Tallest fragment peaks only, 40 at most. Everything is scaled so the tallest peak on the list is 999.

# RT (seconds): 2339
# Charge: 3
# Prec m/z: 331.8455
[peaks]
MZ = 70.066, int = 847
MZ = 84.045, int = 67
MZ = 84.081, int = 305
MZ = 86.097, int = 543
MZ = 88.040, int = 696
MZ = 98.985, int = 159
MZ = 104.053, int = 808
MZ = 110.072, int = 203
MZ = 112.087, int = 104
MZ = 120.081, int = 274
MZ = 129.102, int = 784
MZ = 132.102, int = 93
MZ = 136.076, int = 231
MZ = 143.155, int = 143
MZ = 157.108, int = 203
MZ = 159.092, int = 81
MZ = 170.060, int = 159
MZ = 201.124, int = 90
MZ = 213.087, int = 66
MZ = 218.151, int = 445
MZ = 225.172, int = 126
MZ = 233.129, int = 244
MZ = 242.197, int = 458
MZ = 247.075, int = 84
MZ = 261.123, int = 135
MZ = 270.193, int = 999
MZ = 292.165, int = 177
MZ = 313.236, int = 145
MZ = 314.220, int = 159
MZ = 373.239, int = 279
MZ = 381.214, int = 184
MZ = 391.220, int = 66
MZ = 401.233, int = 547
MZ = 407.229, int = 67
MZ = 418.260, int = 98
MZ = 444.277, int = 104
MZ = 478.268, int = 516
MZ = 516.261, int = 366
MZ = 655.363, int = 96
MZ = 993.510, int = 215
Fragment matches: 218.151 y2 +KA | 381.214 y3 +Y | 478.268 y4 +P | 270.193 b2 +RI | 401.233 b3 +M | 516.261 b4 +D | 242.197 a2 | 373.239 a3 | 213.087 internal-DP | 233.129 internal-PY-CO | 247.075 internal-MD | 261.123 internal-PY | 292.165 internal-YK | 70.066 P immonium | 84.081 K-NH3 immonium | 86.097 L/I immonium | 88.040 D immonium | 104.053 M immonium | 112.087 R-NH3 immonium | 136.076 Y immonium
Peptide call: RIMDPYKA (confident, 99%)
Modified residues: none; Elemental formula: C44H72N12O12S; Theoretical neutral mass: 992.5113 Da; Matched intensity: 71%; Organism: Homo sapiens; Observed mass: 992.515 Da; Residues the ladder does not order: R1-I2, K7-A8

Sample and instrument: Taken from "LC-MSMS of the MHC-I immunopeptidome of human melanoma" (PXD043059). Taxonomy: Homo sapiens. The study maps the MHC class I immunopeptidome of human melanoma to identify tumor antigens for immunotherapy. HLA class I-bound peptides were immunopurified and sequenced by LC-MS/MS, and the peptides were identified against sample-specific databases built from RNA-sequencing. The deposited runs come from several melanoma samples (cell lines or tumor tissues), each injected once or twice, with no treatment groups. Sample conditions: extract: MHC class I immunoprecipitated peptides. Peptides analyzed as is, no protease digest. Data acquired on orbitrap.